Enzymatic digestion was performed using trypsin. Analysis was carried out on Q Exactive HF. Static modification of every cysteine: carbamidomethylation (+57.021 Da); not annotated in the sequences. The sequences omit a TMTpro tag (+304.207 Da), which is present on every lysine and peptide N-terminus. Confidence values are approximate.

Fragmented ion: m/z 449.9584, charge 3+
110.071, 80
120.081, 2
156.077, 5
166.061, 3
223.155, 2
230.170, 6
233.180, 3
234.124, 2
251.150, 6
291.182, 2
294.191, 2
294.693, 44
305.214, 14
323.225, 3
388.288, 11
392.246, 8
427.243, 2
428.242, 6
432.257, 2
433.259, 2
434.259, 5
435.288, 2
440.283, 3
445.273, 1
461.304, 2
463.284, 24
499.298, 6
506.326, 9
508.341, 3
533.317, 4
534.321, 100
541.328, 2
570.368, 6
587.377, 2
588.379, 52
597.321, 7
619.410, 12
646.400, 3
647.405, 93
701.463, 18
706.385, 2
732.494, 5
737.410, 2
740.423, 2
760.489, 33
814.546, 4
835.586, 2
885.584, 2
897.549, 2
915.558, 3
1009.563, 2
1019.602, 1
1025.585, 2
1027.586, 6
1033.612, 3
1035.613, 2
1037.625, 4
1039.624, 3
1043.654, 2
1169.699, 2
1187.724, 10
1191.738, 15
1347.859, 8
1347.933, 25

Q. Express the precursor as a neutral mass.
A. Mass (neutral) 1346.853 Da, computed as (m/z − 1.00728) × 3.

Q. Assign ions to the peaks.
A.
588.379 → y2
294.693 → y2++
701.463 → y3
814.546 → y4
885.584 → y5
392.246 → b1
463.284 → b2
534.321 → b3
647.405 → b4
760.489 → b5
897.549 → b6
570.368 → y2-H2O
445.273 → b2-H2O
435.288 → a2
506.326 → a3
619.410 → a4
732.494 → a5
1347.859 → precursor
223.155 → int. LH-CO
251.150 → int. LH
110.071 → imm H
305.214 → intact tag

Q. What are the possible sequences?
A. SAALLHK (99%)

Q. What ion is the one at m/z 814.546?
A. m/z 814.546 is assigned as y4, that is, the last 4 residues (LLHK), charge 1+.